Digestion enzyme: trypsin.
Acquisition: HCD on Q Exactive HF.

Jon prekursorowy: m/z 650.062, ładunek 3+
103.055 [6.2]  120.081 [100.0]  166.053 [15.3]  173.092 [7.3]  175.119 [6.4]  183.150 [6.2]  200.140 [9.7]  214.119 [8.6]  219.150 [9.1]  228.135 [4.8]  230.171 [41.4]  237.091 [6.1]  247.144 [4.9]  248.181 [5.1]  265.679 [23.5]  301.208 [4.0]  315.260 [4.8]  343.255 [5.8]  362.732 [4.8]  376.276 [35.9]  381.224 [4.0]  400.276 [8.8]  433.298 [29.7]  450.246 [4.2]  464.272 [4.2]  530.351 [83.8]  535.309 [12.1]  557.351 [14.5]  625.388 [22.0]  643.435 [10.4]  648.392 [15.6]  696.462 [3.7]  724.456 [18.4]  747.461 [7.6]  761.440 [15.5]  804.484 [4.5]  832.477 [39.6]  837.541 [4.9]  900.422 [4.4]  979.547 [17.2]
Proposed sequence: (+229.16)-IVDFGAFVNILPGK(+229.16) - 99%
Modified residues: a TMT 6/10/11-plex tag on the N-terminus and a TMT 6/10/11-plex tag on K14 | Explained intensity: 73% | Bonds covered: 9 of 13 | Residues whose order the peaks leave open: V2-D3, F4-G5, V8-I10
Assigned peaks:
120.08  imm. F
200.14  internal-NI-CO
214.12  internal-VN
219.15  internal-FV-CO
228.14  internal-NI
230.17  intact tag
247.14  internal-FV
265.68  y3²⁺
315.26  a1
343.26  b1
376.28  y1
433.30  y2
530.35  y3
557.35  b3
643.44  y4
761.44  b5
804.48  a6
832.48  b6
979.55  b7